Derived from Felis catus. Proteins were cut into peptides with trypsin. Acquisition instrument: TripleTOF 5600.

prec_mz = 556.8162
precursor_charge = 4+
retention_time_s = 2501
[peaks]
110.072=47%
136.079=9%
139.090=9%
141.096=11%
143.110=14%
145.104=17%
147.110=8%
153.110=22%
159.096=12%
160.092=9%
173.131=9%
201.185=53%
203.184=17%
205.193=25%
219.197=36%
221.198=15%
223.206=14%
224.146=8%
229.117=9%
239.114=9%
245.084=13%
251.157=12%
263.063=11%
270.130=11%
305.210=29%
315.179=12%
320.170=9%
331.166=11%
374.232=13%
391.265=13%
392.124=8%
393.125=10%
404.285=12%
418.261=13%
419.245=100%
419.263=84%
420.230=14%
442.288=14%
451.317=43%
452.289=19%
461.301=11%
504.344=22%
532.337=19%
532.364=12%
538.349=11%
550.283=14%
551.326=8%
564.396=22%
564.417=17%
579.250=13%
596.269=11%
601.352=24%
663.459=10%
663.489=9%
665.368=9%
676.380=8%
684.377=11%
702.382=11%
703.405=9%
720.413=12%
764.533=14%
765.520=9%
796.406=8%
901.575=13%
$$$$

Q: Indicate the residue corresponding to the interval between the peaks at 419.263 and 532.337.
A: With a residue mass of 113.084, leucine or isoleucine (L/I) matches the gap of 113.074.

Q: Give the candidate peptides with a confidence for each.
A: (itraq8)-NLSTVM(ox)DEIHTVLK(itraq8), confident, 99%

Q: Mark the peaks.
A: 451.317: y1, 564.396: y2, 663.459: y3, 764.533: y4, 901.575: y5, 419.263: b1, 532.337: b2, 720.413: b4, 442.288: y5-H2O²⁺, 601.352: b3-H2O, 703.405: b4-NH3, 391.265: a1, 504.344: a2, 110.072: Imm-H, 305.210: intact tag

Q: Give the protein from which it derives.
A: SAP domain-containing protein (CCAR1, A0ABI7XTY3), residues 1102 to 1115.

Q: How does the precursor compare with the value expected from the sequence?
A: Theoretical m/z = 556.8171, thus error = -1.7 ppm.